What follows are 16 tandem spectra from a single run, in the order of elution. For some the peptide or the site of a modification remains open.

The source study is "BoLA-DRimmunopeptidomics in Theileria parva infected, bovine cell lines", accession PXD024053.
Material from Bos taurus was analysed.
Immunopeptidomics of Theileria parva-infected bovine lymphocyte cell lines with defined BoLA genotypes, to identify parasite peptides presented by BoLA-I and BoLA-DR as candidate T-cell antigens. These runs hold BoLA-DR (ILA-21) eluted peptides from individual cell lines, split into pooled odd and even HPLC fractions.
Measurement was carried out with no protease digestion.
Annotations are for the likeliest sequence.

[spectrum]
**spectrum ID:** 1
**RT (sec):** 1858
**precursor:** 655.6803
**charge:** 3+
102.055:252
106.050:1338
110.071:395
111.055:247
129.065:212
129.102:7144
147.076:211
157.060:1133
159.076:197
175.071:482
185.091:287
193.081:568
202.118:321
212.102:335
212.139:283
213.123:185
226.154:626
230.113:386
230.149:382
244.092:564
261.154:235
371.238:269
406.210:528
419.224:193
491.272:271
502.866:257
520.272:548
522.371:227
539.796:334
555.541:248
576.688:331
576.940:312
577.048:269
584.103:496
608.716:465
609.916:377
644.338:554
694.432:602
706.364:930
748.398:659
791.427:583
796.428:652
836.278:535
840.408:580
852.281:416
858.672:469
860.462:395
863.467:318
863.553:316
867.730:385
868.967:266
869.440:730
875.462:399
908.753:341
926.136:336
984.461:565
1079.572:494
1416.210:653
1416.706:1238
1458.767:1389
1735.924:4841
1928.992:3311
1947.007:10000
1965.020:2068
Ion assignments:
y4 419.224
y5 520.272
y7 706.364
y8 869.440
y9 984.461
y16 1735.924
b2 230.113
y1-18 129.102
b2-18 212.102
b10-17 1079.572
b10-18^2+ 539.796
a2 202.118
precursor 1965.020
Ranked matches:
#1 QTPKIVADKDYSVTANSK | 90%
Modified residues: none; Share of listed intensity explained: 34%; Cleavages seen: 6 of 17; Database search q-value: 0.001; Species: Bos taurus

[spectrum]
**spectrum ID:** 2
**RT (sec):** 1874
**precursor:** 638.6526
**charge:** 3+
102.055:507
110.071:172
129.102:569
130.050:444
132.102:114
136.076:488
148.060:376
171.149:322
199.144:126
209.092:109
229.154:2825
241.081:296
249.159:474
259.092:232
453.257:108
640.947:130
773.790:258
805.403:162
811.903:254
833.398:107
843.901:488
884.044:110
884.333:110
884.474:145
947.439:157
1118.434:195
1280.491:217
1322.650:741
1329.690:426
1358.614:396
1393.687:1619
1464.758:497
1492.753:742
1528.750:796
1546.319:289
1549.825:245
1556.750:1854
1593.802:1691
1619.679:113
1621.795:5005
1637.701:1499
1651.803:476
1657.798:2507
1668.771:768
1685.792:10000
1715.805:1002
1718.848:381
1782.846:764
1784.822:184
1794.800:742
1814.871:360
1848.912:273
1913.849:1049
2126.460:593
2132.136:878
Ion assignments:
y1 132.102
y2 229.154
y13 1715.805
y14 1814.871
b2 199.144
b10 1322.650
b11 1393.687
b12 1556.750
b13 1685.792
b14 1782.846
y13-64 1651.803
b11-64 1329.690
b12-64 1492.753
b13-64 1621.795
b13-17 1668.771
b14-64 1718.848
a2 171.149
a12 1528.750
a13 1657.798
immonium E 102.055
immonium H 110.071
immonium Y 136.076
Ranked matches:
#1 VVEFRHM(ox)RNHAYEPL | 98%
Modified residues: oxidation on M7; Share of listed intensity explained: 70%; Cleavages seen: 7 of 14; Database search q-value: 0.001; Species: Bos taurus

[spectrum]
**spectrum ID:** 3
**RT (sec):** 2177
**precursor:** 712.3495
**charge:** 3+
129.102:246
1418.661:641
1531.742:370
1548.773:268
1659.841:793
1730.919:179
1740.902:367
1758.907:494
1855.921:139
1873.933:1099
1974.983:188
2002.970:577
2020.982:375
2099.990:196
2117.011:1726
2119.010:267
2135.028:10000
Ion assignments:
b11 1418.661
b12 1531.742
b13 1659.841
b14 1758.907
b15 1873.933
b16 2002.970
b14-18 1740.902
b15-18 1855.921
a14 1730.919
a16 1974.983
precursor 2135.028
Ranked matches:
#1 EEQERFIRQSDLKVDEN | 90%
Modified residues: none; Share of listed intensity explained: 83%; Cleavages seen: 6 of 16; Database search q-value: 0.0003; Species: Bos taurus

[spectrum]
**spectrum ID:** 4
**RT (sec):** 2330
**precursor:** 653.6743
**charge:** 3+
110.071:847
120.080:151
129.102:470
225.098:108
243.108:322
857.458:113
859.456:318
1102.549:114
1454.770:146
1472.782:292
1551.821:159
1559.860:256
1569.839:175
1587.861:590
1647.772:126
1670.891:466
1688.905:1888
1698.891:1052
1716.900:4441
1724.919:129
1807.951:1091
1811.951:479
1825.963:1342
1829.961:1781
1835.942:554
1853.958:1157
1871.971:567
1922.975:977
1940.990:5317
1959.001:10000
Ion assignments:
y2 243.108
y7 857.458
y15 1829.961
b9 1102.549
b12 1472.782
b13 1569.839
b14 1716.900
b15 1853.958
y2-18 225.098
y15-18 1811.951
b12-18 1454.770
b13-18 1551.821
b14-18 1698.891
b15-18 1835.942
a14 1688.905
a15 1825.963
precursor 1959.001
immonium H 110.071
immonium F 120.080
Ranked matches:
#1 EPAERYIKDRTLPFHS | 90%
Modified residues: none; Share of listed intensity explained: 71%; Cleavages seen: 6 of 15; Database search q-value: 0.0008; Species: Bos taurus

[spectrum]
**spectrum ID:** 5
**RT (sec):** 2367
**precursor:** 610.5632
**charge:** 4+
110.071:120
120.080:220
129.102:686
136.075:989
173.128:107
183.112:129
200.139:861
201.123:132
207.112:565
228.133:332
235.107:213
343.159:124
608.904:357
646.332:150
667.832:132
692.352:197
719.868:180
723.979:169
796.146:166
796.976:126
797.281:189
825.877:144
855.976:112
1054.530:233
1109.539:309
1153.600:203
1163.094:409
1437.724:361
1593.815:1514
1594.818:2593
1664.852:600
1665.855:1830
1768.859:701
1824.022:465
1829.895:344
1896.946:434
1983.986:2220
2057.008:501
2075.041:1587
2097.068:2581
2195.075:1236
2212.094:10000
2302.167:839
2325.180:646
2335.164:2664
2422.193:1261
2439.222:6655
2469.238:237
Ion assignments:
y10 1109.539
y12^2+ 667.832
y15 1768.859
y16 1896.946
y17 1983.986
y18 2097.068
y19 2212.094
y20 2325.180
y20^2+ 1163.094
b2 228.133
b3 343.159
y19-17 2195.075
a2 200.139
precursor 2439.222
internal-LS-28 173.128
internal-LS-18 183.112
internal-LS 201.123
immonium H 110.071
immonium F 120.080
Ranked matches:
#1 NLDLSKFRMPQPSSGRESPRH | 90%
Modified residues: none; Share of listed intensity explained: 58%; Cleavages seen: 8 of 20; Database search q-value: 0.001; Species: Bos taurus

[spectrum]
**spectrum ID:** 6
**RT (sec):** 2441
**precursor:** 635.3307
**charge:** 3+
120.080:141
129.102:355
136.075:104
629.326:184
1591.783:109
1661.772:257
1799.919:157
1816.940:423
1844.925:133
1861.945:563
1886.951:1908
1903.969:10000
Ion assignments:
y14 1591.783
precursor-18^3+ 629.326
precursor 1903.969
Ranked matches:
#1 RRDAIVAELDREMSRS | 60%

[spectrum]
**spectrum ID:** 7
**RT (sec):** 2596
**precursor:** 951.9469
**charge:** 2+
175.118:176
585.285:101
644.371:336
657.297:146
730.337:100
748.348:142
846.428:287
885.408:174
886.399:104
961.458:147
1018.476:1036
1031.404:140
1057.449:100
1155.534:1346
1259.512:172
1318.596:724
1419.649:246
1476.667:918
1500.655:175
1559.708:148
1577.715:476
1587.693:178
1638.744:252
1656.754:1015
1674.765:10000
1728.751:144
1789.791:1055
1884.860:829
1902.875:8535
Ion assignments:
y1 175.118
y5 644.371
y7 846.428
y8 961.458
y9 1018.476
y10 1155.534
y11 1318.596
y12 1419.649
y13 1476.667
y14 1577.715
y15 1674.765
y16 1789.791
b6 585.285
b7 748.348
b8 885.408
b10 1057.449
b12 1259.512
b14 1500.655
b16 1728.751
y14-18 1559.708
y15-18 1656.754
y16-18^2+ 886.399
b7-18 730.337
precursor 1902.875
internal-PTGTYH 657.297
Ranked matches:
#1 IDPTGTYHGDSDLQLDR | 99%
Modified residues: none; Share of listed intensity explained: 95%; Cleavages seen: 13 of 16; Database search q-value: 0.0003; Species: Bos taurus

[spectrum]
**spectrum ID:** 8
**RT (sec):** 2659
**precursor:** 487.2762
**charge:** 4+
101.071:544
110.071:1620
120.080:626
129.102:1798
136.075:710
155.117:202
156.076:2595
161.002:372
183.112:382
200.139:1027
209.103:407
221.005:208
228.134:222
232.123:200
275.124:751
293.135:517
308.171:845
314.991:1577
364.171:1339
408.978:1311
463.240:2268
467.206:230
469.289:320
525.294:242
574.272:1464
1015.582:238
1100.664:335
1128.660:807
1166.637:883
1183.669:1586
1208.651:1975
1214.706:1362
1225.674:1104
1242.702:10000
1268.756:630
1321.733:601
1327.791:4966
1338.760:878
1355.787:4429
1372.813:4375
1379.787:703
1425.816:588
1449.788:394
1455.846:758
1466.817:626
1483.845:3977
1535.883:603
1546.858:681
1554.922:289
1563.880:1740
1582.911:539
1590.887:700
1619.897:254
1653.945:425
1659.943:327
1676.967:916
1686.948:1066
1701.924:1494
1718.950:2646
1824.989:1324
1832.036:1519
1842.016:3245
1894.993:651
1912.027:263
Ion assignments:
y1 156.076
y2 293.135
y3 364.171
y4 463.240
y4^2+ 232.123
y13 1590.887
y14 1718.950
y15 1832.036
b2 228.134
b9 1128.660
b10 1242.702
b11 1355.787
b12 1483.845
b13 1582.911
b14 1653.945
y2-18 275.124
y5-17 574.272
y14-17 1701.924
b10-17 1225.674
b11-17 1338.760
b12-17 1466.817
a2 200.139
a9 1100.664
a10 1214.706
a11 1327.791
a12 1455.846
a13 1554.922
internal-AH 209.103
internal-VAH 308.171
immonium Q 101.071
immonium H 110.071
immonium F 120.080
Ranked matches:
#1 NLQIFRRLSNLQVAHH | 99%
Modified residues: none; Share of listed intensity explained: 63%; Cleavages seen: 10 of 15; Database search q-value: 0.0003; Species: Bos taurus

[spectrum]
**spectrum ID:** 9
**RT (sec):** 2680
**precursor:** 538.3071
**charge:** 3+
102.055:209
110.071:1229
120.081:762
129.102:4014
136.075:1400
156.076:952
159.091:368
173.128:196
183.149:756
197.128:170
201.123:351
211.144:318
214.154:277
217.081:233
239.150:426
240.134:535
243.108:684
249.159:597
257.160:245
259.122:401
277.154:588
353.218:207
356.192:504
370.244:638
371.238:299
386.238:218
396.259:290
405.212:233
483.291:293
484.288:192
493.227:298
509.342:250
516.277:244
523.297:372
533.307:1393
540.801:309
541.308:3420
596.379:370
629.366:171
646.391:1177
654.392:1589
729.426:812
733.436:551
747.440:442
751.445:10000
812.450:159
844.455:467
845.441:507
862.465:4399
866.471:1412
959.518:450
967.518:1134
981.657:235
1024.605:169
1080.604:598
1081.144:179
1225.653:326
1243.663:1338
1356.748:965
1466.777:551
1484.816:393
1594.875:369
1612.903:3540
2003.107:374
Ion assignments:
y1 156.076
y2 243.108
y3 356.192
y4 484.288
y5 541.308
y6 654.392
y7 751.445
y8 866.471
y9 967.518
y10 1080.604
y10^2+ 540.801
y11 1243.663
y12 1356.748
y13 1484.816
b2 257.160
b3 370.244
b4 533.307
b5 646.391
b6 747.440
b7 862.465
b8 959.518
b11^2+ 629.366
b13^2+ 729.426
y5-18 523.297
y7-18 733.436
y11-18 1225.653
b2-18 239.150
b2-17 240.134
b2-18^2+ 120.081
b3-17 353.218
b4-17 516.277
b7-18 844.455
b7-17 845.441
precursor 1612.903
internal-LS-28 173.128
internal-PL-28 183.149
internal-LS 201.123
internal-PL 211.144
internal-TD 217.081
internal-IY-28 249.159
internal-IY 277.154
internal-GKLS 386.238
internal-PLGK 396.259
internal-QIY 405.212
internal-YLTD 493.227
internal-PLGKL 509.342
internal-PLGKLS 596.379
immonium H 110.071
immonium Y 136.075
Ranked matches:
#1 KQIYLTDPLGKLSH | 99%
Modified residues: none; Share of listed intensity explained: 86%; Cleavages seen: 13 of 13; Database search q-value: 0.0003; Species: Bos taurus

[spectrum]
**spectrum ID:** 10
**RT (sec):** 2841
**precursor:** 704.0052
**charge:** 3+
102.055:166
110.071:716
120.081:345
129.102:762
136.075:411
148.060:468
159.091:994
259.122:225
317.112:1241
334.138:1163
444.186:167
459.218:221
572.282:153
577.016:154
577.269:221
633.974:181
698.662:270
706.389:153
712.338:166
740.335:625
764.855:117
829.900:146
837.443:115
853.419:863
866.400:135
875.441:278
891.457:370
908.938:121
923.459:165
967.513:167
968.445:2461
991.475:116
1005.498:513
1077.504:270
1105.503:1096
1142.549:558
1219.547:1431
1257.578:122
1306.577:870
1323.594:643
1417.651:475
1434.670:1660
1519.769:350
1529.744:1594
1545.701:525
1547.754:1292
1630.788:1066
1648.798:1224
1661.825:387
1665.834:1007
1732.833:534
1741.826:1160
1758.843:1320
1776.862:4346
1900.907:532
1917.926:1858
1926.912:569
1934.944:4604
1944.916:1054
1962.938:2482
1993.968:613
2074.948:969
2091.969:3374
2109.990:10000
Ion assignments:
y1 148.060
y2 334.138
y7 891.457
y8 1005.498
y9 1142.549
y10 1257.578
b5 577.269
b6 740.335
b7 853.419
b8 968.445
b9 1105.503
b10 1219.547
b11 1306.577
b12 1434.670
b13 1547.754
b14 1648.798
b15 1776.862
b16 1962.938
y3-18 444.186
b12-17 1417.651
b13-18 1529.744
b14-18 1630.788
b15-18 1758.843
b16-18 1944.916
a6 712.338
a9 1077.504
a13 1519.769
a16 1934.944
precursor 2109.990
immonium E 102.055
immonium H 110.071
immonium F 120.081
immonium Y 136.075
immonium W 159.091
Ranked matches:
#1 DGRTFYIDHNSKITQWE | 99%
Modified residues: none; Share of listed intensity explained: 73%; Cleavages seen: 12 of 16; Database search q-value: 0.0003; Species: Bos taurus

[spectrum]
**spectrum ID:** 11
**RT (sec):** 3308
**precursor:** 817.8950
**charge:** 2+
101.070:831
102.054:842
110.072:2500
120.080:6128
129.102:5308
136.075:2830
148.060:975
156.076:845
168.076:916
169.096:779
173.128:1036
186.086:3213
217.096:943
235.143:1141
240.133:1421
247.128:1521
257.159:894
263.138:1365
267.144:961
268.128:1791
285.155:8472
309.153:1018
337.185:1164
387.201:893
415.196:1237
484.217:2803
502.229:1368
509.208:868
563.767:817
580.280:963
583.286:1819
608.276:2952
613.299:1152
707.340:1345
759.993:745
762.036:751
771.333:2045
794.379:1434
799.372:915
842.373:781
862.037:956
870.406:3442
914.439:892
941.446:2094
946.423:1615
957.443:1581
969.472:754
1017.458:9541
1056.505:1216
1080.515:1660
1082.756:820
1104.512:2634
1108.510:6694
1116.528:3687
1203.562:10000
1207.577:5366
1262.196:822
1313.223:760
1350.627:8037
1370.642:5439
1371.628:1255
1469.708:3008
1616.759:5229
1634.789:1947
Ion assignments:
y1 148.060
y2 247.128
y8 946.423
y9 1017.458
y10 1116.528
y11 1203.562
y12 1350.627
b2 186.086
b3 285.155
b11^2+ 563.767
b12^2+ 613.299
y7-18 799.372
b2-18 168.076
b3-18 267.144
b3-17 268.128
b4-17 415.196
b5-17 502.229
b9-18 914.439
b11-18 1108.510
b12-18 1207.577
b13-18 1370.642
b13-17 1371.628
b14-18 1469.708
a1 101.070
a3 257.159
internal-VY-28 235.143
internal-VY 263.138
immonium E 102.054
immonium H 110.072
immonium F 120.080
immonium Y 136.075
Ranked matches:
#1 QGVFSVAENGHVYVE | 99%
Modified residues: none; Share of listed intensity explained: 64%; Cleavages seen: 10 of 14; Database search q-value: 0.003; Species: Bos taurus

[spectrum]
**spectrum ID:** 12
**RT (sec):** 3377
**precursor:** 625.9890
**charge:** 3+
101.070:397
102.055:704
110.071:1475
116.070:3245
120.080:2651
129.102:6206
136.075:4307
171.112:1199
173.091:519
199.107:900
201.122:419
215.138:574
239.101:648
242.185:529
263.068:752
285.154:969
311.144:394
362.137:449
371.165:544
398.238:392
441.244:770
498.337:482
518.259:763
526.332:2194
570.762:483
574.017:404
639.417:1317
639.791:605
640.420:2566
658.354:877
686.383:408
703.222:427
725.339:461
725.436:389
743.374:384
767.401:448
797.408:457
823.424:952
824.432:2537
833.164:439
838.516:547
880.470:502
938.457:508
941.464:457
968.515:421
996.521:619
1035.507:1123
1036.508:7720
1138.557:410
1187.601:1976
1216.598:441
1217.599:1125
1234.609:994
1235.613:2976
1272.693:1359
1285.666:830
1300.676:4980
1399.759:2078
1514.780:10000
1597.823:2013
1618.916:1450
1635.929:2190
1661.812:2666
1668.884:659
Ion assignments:
y1 116.070
y2 215.138
b6 658.354
b12 1187.601
b13 1300.676
b14 1399.759
b15 1514.780
b16 1661.812
b16-64 1597.823
a13 1272.693
internal-VDM(ox) 362.137
immonium F 120.080
Ranked matches:
#1 DGPKFLKSGDAAIVDM(ox)VP | 90%
Modified residues: oxidation on M16; Share of listed intensity explained: 35%; Cleavages seen: 7 of 17; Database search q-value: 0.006
Likely also present: IKGQVIPTPDIRIDSYG, 3+, precursor 624.68. Ions: y2 239.101, b2 242.185, b5 526.332, b6 639.417, y7 823.424, y8 938.457, y9 1035.507

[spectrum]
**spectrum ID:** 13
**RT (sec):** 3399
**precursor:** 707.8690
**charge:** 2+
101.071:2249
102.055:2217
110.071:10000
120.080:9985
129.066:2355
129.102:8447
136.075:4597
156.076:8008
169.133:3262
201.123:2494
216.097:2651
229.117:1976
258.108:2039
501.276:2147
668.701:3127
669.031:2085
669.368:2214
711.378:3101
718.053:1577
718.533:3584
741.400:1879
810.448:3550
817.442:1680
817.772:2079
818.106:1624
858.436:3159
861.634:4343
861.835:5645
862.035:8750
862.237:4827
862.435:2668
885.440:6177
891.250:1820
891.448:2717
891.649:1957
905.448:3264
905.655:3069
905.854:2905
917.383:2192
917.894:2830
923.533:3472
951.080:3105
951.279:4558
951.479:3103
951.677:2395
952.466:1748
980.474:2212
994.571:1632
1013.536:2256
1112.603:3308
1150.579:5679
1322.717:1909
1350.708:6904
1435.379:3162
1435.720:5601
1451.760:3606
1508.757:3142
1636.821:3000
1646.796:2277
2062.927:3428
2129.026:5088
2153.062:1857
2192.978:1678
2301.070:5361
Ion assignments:
y7 711.378
y8 810.448
y9 923.533
y10 994.571
b2 129.066
b3 258.108
b8 817.442
a2 101.071
immonium E 102.055
immonium H 110.071
immonium Y 136.075
Ranked matches:
#1 AGEYALVINGHSLA | 99%
Modified residues: none; Share of listed intensity explained: 16%; Cleavages seen: 7 of 13; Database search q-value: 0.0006; Species: Bos taurus

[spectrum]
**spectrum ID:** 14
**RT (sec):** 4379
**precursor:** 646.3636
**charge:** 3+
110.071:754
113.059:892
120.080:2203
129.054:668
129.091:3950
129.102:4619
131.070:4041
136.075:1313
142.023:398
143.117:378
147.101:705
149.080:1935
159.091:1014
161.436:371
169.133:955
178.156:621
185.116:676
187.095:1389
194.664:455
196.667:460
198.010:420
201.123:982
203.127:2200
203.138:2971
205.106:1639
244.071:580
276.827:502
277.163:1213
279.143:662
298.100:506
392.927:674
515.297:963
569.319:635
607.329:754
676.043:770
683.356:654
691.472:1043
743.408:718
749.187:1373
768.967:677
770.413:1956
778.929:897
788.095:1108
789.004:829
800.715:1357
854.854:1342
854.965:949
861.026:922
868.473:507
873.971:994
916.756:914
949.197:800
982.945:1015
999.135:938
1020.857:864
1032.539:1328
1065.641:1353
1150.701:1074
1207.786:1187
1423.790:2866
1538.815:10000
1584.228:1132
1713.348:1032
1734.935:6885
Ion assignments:
y2 203.138
b2 201.123
b4 515.297
b6 743.408
b10^2+ 607.329
b12 1423.790
b13 1538.815
b15 1734.935
immonium W 159.091
Ranked matches:
#1 SLKWLDLKDNPLDPVLA | 90%
Modified residues: none; Share of listed intensity explained: 30%; Cleavages seen: 7 of 16; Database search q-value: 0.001; Species: Bos taurus

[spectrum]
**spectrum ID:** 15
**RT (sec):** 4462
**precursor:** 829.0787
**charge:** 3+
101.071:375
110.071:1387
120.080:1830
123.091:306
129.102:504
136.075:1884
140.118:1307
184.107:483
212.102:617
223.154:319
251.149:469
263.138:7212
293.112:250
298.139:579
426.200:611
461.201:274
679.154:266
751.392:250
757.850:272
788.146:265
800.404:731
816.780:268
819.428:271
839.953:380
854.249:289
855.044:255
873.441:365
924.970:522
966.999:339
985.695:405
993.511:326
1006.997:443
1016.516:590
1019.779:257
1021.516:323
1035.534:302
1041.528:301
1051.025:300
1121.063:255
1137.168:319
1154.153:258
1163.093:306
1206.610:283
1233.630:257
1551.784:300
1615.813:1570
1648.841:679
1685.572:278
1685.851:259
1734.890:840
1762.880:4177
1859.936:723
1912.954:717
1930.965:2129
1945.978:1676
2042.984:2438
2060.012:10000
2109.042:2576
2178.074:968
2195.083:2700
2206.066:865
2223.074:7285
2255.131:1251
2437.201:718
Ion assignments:
y2 263.138
y3 426.200
b2 212.102
b13^2+ 751.392
b14 1615.813
b15 1762.880
b16 1859.936
b17 1930.965
b18 2060.012
b19 2223.074
b17-18 1912.954
b18-17 2042.984
b19-17 2206.066
a2 184.107
a15 1734.890
a19 2195.083
internal-EY 293.112
internal-PAE 298.139
internal-PAEY 461.201
immonium F 120.080
immonium Y 136.075
Ranked matches:
#1 NPPYDKGAFRIEINFPAEYPF | 90%
Modified residues: none; Share of listed intensity explained: 68%; Cleavages seen: 8 of 20; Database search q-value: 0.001; Species: Bos taurus

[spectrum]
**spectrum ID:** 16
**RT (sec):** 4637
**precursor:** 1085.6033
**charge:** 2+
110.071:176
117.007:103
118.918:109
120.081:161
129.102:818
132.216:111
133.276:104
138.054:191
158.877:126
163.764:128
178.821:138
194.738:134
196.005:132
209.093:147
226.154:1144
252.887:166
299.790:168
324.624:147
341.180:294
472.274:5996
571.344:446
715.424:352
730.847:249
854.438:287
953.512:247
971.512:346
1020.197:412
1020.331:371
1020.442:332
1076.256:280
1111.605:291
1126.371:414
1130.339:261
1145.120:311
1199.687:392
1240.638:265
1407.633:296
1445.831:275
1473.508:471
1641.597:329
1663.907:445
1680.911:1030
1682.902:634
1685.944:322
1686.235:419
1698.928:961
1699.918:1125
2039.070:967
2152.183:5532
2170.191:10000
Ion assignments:
y4 472.274
y5 571.344
y11 1199.687
y13 1445.831
b8 971.512
b15 1698.928
b2-18 209.093
b7-18 854.438
b8-18 953.512
b11-18 1240.638
b15-18 1680.911
precursor 2170.191
internal-PKD 341.180
immonium F 120.081
b15 isotope 1699.918
Ranked matches:
#1 EPIEQKFVSISDLLVPKDL | 90%
Modified residues: none; Share of listed intensity explained: 57%; Cleavages seen: 4 of 18; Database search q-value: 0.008; Species: Bos taurus